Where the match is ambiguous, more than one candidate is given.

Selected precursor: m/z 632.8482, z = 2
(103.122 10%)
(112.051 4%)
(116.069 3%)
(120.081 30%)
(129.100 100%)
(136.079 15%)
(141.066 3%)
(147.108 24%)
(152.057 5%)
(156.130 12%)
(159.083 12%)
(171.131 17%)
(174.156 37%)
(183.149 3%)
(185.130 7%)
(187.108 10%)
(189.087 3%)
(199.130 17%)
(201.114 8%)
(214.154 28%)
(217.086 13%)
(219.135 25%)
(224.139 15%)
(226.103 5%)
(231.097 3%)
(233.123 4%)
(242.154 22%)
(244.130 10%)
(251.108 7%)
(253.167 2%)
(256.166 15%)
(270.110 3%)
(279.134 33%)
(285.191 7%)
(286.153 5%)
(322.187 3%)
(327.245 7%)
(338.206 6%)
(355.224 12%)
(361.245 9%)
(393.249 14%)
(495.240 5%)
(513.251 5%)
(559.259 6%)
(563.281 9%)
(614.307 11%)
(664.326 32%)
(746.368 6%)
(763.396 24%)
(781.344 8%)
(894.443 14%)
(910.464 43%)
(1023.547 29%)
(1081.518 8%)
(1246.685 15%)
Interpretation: QLIFVTNNSTK
Assignment confidence: 0.80
Close rivals: QLLFVTNNSTK (0.15)
Mass alone cannot separate the I and L versions.
Assigned peaks (best match):
  120.081 F immonium
  214.154 a(2)
  224.139 b(2)-H2O
  338.206 b(3)-NH3
  563.281 y(5)
  664.326 y(6)
  746.368 y(7)-NH3
  763.396 y(7)
  910.464 y(8)
  1023.547 y(9)

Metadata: Peptides were generated by digestion with trypsin.